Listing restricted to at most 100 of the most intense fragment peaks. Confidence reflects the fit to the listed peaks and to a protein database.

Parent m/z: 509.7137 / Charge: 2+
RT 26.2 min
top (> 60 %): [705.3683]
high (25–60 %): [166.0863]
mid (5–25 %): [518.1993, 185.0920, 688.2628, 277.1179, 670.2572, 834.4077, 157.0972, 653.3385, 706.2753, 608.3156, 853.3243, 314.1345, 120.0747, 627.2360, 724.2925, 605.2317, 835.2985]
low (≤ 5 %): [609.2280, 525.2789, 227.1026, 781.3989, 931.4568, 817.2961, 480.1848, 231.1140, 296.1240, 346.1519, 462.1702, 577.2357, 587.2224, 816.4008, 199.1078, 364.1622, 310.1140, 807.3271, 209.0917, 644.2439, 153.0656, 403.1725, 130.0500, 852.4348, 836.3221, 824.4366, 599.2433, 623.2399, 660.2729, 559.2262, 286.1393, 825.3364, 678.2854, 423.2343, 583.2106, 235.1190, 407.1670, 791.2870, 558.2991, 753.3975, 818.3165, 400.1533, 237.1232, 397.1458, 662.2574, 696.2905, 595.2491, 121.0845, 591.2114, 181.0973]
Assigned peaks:
166.09,y1
199.11,a2
209.09,b2-H2O
227.10,b2
277.12,y2-H2O
310.11,int HGD
346.15,b3-H2O
364.16,b3
397.15,int HGDS
403.17,b4-H2O
407.17,int PHGD
518.20,b5-H2O
595.25,a6
605.23,b6-H2O
623.24,b6
696.29,a7
706.28,b7-H2O
724.29,b7
825.34,a8
853.32,b8
Suggested sequence: EPHGDSTEF, probability 99%
Modified residues: none | Theoretical neutral mass: 1017.4040 Da | Precursor mass error: +8.7 ppm | Matched intensity: 29% | Bond coverage: 5 of 8 | Organism: Homo sapiens | Neutral mass: 1017.413 Da
Apparently also in the isolation window: SPEPGQRTF, charge 2, m/z 509.75; its peaks: b2 185.09, b3 314.13, y3 423.23, y5 608.32, y6 705.37, y7 834.41, y8 931.46

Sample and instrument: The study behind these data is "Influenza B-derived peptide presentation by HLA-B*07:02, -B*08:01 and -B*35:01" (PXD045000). Origin (species): Homo sapiens. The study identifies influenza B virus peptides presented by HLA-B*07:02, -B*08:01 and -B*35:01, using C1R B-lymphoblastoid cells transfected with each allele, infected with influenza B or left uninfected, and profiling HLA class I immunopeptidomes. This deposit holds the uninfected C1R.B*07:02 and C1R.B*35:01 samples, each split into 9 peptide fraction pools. Sample details: strain: C1R.B*35:01; material: B-lymphoblastoid cells; genotype: transfected with HLA-B*35:01; treatment: uninfected; extract: HLA class I peptides immunopurified with W6/32 antibody; fraction: pool 9. Enzyme field: none; sample not digested. These spectra were measured on Q Exactive.